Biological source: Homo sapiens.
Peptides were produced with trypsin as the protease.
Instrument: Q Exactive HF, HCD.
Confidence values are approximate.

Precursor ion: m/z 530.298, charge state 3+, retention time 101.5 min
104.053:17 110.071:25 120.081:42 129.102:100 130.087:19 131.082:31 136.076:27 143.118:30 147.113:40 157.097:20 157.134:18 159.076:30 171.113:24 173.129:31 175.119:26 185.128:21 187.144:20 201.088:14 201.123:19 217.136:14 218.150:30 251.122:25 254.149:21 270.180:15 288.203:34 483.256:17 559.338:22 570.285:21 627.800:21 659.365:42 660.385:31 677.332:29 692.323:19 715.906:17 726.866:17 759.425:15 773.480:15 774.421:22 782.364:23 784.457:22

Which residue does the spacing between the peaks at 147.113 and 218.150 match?
Measured gap 71.037 versus residue mass 71.037: a match to alanine (A).

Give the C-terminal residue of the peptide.
Lysine, written K.

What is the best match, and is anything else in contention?
ASLAETDKITLEVAK
Certainty: 99%

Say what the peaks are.
y1-H2O = 129.102 | y12++ = 659.365 | y1 = 147.113 | a2 = 131.082 | y6 = 660.385 | y2 = 218.150 | b2 = 159.076 | y5 = 559.338 | b3-H2O = 254.149 | y1-NH3 = 130.087 | y2-NH3 = 201.123 | y13++ = 715.906 | y14++ = 759.425 | y7 = 773.480

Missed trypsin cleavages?
missed=1; after K8.

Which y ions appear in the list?
y1, y2, y5, y6, y7, y12, y13 and y14.

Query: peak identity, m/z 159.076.
The peak at m/z 159.076 is b2: the first 2 residues (AS), charge 1+.

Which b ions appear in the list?
b2.